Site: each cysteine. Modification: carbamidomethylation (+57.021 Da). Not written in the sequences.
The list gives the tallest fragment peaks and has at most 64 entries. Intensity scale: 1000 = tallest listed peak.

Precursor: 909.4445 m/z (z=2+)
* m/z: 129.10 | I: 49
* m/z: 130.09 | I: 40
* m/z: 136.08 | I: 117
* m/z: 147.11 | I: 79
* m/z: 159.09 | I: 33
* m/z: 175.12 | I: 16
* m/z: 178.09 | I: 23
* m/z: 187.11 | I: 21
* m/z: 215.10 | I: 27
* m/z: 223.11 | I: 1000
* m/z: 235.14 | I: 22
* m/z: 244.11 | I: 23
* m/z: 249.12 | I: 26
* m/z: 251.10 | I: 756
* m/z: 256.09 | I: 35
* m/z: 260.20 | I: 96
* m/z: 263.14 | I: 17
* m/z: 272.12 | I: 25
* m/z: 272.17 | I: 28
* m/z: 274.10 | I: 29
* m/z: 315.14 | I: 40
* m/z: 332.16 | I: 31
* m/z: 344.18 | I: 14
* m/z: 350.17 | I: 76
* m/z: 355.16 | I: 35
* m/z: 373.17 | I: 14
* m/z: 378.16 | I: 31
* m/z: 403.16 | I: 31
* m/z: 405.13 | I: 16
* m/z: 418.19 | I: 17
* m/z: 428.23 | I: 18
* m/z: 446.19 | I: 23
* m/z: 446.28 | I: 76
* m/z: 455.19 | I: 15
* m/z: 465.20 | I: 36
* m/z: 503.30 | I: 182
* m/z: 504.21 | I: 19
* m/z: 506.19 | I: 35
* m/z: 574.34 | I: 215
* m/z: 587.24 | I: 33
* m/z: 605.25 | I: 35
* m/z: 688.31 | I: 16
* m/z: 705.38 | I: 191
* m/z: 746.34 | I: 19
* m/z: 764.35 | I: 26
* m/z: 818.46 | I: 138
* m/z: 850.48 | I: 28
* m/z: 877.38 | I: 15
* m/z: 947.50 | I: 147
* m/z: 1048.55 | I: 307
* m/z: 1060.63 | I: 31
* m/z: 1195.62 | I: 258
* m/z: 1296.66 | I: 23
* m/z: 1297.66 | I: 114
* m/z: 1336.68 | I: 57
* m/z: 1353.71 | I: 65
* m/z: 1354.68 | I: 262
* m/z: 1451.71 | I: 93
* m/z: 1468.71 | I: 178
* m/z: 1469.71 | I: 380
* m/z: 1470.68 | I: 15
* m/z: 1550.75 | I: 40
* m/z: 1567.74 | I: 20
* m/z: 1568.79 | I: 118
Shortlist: {"SYVDGTFTELMAGWIK": "confident"}
Mods: none
Molecular formula: C84H124N18O25S
Precursor error: +2.1 ppm
Intensity explained: 74%
Backbone bonds with an ion: 14 of 15
Protein match: Calcineurin-like phosphoesterase domain-containing protein (SMACR_01344, A0A8S8ZXE6)
Precursor neutral mass: 1816.874 Da
Stretches of unproven order: S1-Y2
Peak annotations:
y1-H2O+ 129.10
y1-NH3+ 130.09
imm(Y) 136.08
y1+ 147.11
imm(W) 159.09
VD-CO internal 187.11
VD internal 215.10
a2+ 223.11
YV-CO internal 235.14
GW internal 244.11
TF internal 249.12
b2+ 251.10
DGT-H2O internal 256.09
y2+ 260.20
YV internal 263.14
VDG internal 272.12
DGT internal 274.10
b3-H2O+ 332.16
b3+ 350.17
VDGT internal 373.17
YVD internal 378.16
AGWI internal 428.23
MAGW internal 446.19
y3+ 446.28
b4+ 465.20
y4+ 503.30
b5-H2O+ 504.21
y5+ 574.34
b6-H2O+ 605.25
y6+ 705.38
y7+ 818.46
y8+ 947.50
y9+ 1048.55
y10+ 1195.62
y11+ 1296.66
y13+ 1468.71
y14-NH3+ 1550.75

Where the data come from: organism=Sordaria macrospora. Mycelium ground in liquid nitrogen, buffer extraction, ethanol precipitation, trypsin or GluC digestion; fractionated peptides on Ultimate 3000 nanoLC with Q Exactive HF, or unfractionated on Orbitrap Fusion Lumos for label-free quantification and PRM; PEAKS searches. Experimental condition: strain: R19027 (wild type); genotype: wild type; genome: PRJNA391581; material: mycelium; time: 7 days; medium: BMM liquid medium; method: trypsin digestion, pH 8. Proteolysis: trypsin.